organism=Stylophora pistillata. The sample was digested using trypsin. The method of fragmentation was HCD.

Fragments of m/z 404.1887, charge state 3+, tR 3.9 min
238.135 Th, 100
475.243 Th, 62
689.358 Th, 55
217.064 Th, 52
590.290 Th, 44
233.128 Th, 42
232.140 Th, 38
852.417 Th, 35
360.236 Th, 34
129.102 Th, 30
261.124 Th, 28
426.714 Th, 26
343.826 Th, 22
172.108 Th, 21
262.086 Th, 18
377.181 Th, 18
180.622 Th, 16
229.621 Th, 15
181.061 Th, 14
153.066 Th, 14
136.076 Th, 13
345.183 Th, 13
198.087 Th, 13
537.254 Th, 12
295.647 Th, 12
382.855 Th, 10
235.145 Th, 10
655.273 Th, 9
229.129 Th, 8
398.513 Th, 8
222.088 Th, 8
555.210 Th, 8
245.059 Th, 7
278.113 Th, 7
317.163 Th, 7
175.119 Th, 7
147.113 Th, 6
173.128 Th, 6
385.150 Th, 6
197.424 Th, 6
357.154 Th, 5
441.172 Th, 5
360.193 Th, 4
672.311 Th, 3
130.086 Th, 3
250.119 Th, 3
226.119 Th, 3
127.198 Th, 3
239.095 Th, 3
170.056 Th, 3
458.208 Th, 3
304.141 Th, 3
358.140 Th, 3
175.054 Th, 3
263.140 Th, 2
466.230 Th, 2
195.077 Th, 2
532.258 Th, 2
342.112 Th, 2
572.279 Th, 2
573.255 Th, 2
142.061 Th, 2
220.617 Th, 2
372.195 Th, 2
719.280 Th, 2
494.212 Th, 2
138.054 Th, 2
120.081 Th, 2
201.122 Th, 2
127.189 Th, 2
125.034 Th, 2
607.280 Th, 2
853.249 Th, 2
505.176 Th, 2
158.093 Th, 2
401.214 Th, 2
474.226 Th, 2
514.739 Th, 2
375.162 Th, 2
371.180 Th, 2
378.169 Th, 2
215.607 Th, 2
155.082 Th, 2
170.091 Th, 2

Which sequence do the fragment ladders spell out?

The 3+ precursor ion, m/z 404.1887, has neutral mass 1209.544 Da.

y ladder (C-terminus first), start = water + proton (19.018):
y1 175.119: +156.101 = R
y2 232.140: +57.021 = G
y3 360.236: +128.096 = K
y5 590.290: +230.054 = maybe D + D
y6 689.358: +99.068 = V
y7 852.417: +163.059 = Y
Delta mass, final y ion to intact peptide (MH+): 358.13 = a stretch that the mass alone does not identify

That gives [358.13 Da]YV[230.054 Da]KGR; these steps do not settle the rest.

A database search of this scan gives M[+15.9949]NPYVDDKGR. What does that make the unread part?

The gap of 358.13 is M[+15.9949]NP, calculated 358.131.
The gap of 230.054 is DD, calculated 230.054.
Its calculated mass is 1209.545 Da, and the precursor gives 1209.544.

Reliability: secure
Assignments: 238.135 [y4 2+] | 475.243 [y8 2+] | 689.358 [y6] | 590.290 [y5] | 233.128 [int(PY-CO)] | 232.140 [y2] | 852.417 [y7] | 360.236 [y3] | 261.124 [int(PY)] | 426.714 [y7 2+] | 172.108 [y3-NH3 2+] | 262.086 [b2] | 180.622 [y3 2+] | 229.621 [y4-NH3 2+] | 136.076 [immonium Y] | 345.183 [y6 2+] | 198.087 [b2-CH4SO] | 295.647 [y5 2+] | 382.855 [prec-CH4SO 3+] | 235.145 [int(YV-CO)] | 229.129 [y4-H2O 2+] | 398.513 [prec-NH3 3+] | 245.059 [b2-NH3] | 317.163 [y8 3+] | 175.119 [y1] | 360.193 [int(PYV)] | 263.140 [int(YV)] | 466.230 [y8-H2O 2+] | 532.258 [y9 2+] | 342.112 [b3-NH3] | 572.279 [y5-H2O] | 505.176 [b4-NH3] | 158.093 [y1-NH3] | 378.169 [int(YVD)]